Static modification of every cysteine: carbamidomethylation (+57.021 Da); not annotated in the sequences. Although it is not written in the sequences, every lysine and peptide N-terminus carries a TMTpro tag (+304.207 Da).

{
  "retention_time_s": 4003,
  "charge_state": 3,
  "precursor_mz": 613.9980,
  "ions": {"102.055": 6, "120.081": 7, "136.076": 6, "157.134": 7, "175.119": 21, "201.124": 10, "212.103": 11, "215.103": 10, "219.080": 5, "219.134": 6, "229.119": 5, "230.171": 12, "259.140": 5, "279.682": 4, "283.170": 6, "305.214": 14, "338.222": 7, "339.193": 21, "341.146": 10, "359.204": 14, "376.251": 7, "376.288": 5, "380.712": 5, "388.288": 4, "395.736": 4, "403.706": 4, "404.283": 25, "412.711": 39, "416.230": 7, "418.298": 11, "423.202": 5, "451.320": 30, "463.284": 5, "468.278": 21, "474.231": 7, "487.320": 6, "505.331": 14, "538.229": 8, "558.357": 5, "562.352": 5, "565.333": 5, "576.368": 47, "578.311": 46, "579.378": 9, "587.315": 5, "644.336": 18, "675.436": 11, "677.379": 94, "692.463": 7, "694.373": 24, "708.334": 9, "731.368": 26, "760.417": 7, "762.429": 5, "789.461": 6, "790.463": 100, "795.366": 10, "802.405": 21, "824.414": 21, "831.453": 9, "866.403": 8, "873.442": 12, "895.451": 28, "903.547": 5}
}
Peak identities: y1 (175.119), y3 2+ (212.103), y2-NH3 (259.140), tag ion (305.214), y3-CH4SO (359.204), a1 (376.288), b1 (404.283), y3 (423.202), y4-CH4SO (474.231), b2-H2O (487.320), b2 (505.331), y4 (538.229), b3-H2O (558.357), b3 (576.368), y5-CH4SO (587.315), y6-CH4SO (644.336), b4 (675.436), y6 (708.334), y7-CH4SO (731.368), b5 (790.463), y7 (795.366), y8-CH4SO (802.405), y8 (866.403), y9-CH4SO (873.442), b6 (903.547)
Likeliest peptide: VTAVDLAASGIDM[+15.9949]TR, probability 99%
PTMs: oxidation on M13
Precursor mass error: -0.6 ppm
Share of listed intensity explained: 44%
Precursor neutral mass: 1838.972 Da

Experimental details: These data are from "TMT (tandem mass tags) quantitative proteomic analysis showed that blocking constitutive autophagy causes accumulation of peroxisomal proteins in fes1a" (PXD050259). The sample material stems from Arabidopsis thaliana. Nine-day-old seedlings were lysed in SDT buffer, digested with trypsin by FASP, and 100 µg peptides per sample were TMT-labelled. The pooled peptides were fractionated and analysed by LC-MS/MS on a Q Exactive HF. Digest: trypsin. Run on Q Exactive HF, fragmented with HCD.